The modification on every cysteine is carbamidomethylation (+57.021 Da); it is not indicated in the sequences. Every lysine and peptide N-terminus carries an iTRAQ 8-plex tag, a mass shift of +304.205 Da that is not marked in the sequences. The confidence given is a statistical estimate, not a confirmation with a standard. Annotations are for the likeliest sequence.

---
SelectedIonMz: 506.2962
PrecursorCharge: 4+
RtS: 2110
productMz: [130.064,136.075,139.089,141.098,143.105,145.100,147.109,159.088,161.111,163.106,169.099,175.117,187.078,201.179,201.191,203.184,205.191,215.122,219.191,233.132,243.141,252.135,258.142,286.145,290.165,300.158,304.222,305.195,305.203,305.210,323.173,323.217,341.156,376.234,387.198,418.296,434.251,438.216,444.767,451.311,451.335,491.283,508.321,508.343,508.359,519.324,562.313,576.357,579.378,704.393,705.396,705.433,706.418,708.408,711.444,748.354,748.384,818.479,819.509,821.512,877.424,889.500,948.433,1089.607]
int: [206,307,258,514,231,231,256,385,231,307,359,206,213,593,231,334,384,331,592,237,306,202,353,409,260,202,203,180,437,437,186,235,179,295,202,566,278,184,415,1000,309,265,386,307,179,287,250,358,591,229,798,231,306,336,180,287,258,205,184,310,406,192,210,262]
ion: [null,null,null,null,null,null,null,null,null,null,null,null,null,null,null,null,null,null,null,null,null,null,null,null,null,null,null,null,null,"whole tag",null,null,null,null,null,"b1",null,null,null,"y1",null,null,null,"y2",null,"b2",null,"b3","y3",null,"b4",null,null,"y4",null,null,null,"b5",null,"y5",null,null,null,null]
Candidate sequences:
1. ITGELVNGILEAGK - very high, 99%
PTMs: only the fixed ones; Elemental formula: C76[13C]14H156N22[15N]2O27; Precursor error: -21.0 ppm; Share of listed intensity explained: 26%; Bonds covered: 10 of 13; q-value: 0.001; Observed mass: 2021.156 Da

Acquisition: Biological source: Arachis hypogaea. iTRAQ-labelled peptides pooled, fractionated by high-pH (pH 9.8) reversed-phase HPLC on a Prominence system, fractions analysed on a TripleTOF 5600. Sample details: run type: fraction series; material: shell; extract: high-pH reversed-phase peptide fraction; itraq channels: mixed treatment conditions. Digestion: trypsin. The mass spectrometer was TripleTOF 5600.